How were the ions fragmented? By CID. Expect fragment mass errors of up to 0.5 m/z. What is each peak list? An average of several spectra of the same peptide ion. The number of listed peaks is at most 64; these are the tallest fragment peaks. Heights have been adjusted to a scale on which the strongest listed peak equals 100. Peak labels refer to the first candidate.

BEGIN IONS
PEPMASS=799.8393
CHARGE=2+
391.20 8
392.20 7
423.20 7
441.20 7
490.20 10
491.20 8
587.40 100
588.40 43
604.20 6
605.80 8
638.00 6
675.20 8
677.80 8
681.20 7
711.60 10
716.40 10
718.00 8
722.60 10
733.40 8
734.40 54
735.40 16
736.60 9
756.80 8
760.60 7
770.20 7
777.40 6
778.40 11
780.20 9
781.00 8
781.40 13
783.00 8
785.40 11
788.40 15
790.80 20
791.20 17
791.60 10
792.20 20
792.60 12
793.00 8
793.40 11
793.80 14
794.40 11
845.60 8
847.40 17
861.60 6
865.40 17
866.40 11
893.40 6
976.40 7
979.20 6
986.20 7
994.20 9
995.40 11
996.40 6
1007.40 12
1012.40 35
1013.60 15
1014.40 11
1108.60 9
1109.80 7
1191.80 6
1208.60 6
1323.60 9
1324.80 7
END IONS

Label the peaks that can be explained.
391.20 → y_3
490.20 → y_4
587.40 → y_5
734.40 → y_6
1007.40 → y_8
1108.60 → y_9
865.40 → b_7
1012.40 → b_8
1208.60 → b_10
1323.60 → b_11
716.40 → y_6-H2O
847.40 → y_7 or b_7-H2O
790.80 → p-H2O++
588.40 → y_5 iso1
735.40 → y_6 iso1
866.40 → b_7 iso1
1013.60 → b_8 iso1

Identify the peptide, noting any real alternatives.
MDEDTC[Carbamidomethyl]LFPVDEK (99%)

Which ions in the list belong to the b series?
b7, b8, b10 and b11.

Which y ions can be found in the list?
y3, y4, y5, y6, y8 and y9.

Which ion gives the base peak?
The peak at m/z 587.40 is the ion y_5, which here means the last 5 residues (PVDEK), charge 1+.

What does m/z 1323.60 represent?
That peak, m/z 1323.60, is b_11: the first 11 residues (MDEDTCLFPVD), charge 1+.